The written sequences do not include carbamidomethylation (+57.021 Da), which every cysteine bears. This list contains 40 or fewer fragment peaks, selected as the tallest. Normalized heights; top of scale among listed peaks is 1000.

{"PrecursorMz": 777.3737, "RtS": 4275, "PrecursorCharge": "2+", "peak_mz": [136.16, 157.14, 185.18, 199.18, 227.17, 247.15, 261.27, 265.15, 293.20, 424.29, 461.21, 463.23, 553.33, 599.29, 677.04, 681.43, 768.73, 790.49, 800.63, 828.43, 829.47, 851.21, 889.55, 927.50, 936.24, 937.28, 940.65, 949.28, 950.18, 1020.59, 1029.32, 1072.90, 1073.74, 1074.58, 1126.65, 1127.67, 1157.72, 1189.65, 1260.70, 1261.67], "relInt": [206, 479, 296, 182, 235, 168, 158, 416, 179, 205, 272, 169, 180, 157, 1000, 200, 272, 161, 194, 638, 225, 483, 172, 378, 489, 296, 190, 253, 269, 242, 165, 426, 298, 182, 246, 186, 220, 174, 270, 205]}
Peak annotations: 599.29 -> y5, 940.65 -> y8 +NQV, 1126.65 -> y9 +W, 677.04 -> y11++ +PE, 681.43 -> y6-NH3, 185.18 -> b2-NH3, 1127.67 -> y9 13C
Sequence: SNPEWNQVFAFSK (prob. 90%)
Mods: none
Formula: C72H100N18O21
Monoisotopic mass: 1552.7310 Da
Precursor mass error: +1.2 ppm
Explained intensity: 20%
Backbone bonds with an ion: 4 of 12
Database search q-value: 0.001
Precursor neutral mass: 1552.733 Da
Order taken from the database: S1-N2, P3-E4, N6-V8, F9-K13

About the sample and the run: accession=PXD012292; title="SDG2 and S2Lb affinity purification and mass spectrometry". Taxonomy: Arabidopsis thaliana. Recorded for this sample: material: seedlings; time: 10 days old. Enzyme used for proteolysis: trypsin. Instrument: Orbitrap Fusion. MS2 resolution: low (0.5 m/z tolerance).